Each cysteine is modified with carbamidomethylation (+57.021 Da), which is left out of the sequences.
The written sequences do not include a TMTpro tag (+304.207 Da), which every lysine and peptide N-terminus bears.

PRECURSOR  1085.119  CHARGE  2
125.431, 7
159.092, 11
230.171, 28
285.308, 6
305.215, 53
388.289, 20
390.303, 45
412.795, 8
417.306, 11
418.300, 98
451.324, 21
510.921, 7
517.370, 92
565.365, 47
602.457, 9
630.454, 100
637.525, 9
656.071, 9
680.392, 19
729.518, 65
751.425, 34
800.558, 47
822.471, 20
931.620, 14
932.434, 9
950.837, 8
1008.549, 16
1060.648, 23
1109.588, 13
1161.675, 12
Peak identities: 630.454 (b3+), 418.300 (b1+), 517.370 (b2+), 729.518 (b4+), 305.215 (tag ion), 565.365 (y2+), 800.558 (b5+), 390.303 (a1+), 751.425 (y4+), 1060.648 (b7+), 451.324 (y1+), 822.471 (y5+), 680.392 (y3+), 1008.549 (y6+), 1109.588 (y7+), 1161.675 (b8+), 159.092 (imm(W)), 602.457 (a3+)
Suggested sequence: IVLVAMETWAADNK
How sure: 99%
PTMs: only the fixed ones
Chemical formula: C86[13C]14H163N19[15N]4O27S
Explained intensity: 84%
Bond coverage: 12 of 13
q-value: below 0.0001
Source protein: Disintegrin and metalloproteinase domain-containing protein 22 (Adam22, Q9R1V6)
Location: 283-296
Observed mass: 2168.223 Da
Residues the ladder does not order: M6-E7

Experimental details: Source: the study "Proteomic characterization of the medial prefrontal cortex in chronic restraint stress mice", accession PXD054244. Sample origin: Mus musculus. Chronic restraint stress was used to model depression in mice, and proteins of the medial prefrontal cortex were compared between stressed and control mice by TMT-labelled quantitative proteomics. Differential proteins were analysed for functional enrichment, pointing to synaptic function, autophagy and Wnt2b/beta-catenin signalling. The sample: material: medial prefrontal cortex. Proteins were digested with trypsin. The instrument was Orbitrap Fusion Lumos.